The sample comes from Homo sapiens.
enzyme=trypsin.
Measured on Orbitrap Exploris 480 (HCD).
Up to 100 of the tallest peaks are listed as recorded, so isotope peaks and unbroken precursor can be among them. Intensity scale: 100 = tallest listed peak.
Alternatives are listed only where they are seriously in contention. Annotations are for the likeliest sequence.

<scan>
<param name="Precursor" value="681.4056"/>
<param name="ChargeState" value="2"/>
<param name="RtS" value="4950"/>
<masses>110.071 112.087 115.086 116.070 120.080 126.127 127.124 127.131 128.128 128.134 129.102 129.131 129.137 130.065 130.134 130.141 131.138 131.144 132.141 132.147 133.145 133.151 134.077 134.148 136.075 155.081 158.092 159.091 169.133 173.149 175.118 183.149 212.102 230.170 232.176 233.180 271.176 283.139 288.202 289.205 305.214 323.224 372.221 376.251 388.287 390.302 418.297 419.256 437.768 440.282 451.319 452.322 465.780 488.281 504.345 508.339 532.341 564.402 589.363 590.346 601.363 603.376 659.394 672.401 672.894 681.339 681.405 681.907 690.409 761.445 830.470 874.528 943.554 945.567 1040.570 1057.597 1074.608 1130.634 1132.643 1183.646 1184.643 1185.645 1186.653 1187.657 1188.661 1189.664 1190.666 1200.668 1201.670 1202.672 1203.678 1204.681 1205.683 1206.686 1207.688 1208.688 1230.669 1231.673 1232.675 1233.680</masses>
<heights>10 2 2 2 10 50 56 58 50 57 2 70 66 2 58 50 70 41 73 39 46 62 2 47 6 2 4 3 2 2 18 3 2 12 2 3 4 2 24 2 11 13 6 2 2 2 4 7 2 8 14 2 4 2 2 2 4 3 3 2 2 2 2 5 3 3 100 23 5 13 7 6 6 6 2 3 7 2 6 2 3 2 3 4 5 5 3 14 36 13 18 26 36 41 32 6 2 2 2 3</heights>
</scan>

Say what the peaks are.
175.118 y1 +R; 288.202 y2 +L; 488.281 y4 +AE; 601.363 y5 +L; 672.401 y6 +A; 830.470 y8 +GT; 943.554 y9 +L; 419.256 b1 +[TMTpro]-N; 532.341 b2 +L; 589.363 b3 +G; 690.409 b4 +T; 761.445 b5 +A; 874.528 b6 +L; 945.567 b7 +A; 1074.608 b8 +E; 158.092 y1-NH3; 271.176 y2-NH3; 504.345 a2; 672.894 prec-NH3(2+); 681.405 prec(2+); 112.087 Imm-R-NH3; 305.214 whole tag; 126.127 reporter; 127.124 reporter; 127.131 reporter; 128.128 reporter; 128.134 reporter; 129.131 reporter; 129.137 reporter; 130.134 reporter; 130.141 reporter; 131.138 reporter; 131.144 reporter; 132.141 reporter; 132.147 reporter; 133.145 reporter; 133.151 reporter; 134.148 reporter; 289.205 y2 M+1; 681.907 prec(2+) M+1

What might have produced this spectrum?
[TMTpro]-NLGTALAELR
Est. probability: 99%

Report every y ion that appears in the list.
y1, y2, y4, y5, y6, y8 and y9.

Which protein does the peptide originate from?
Talin-1 (TLN1, Q9Y490), residues 1026 to 1035.

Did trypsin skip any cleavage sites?
Zero missed sites.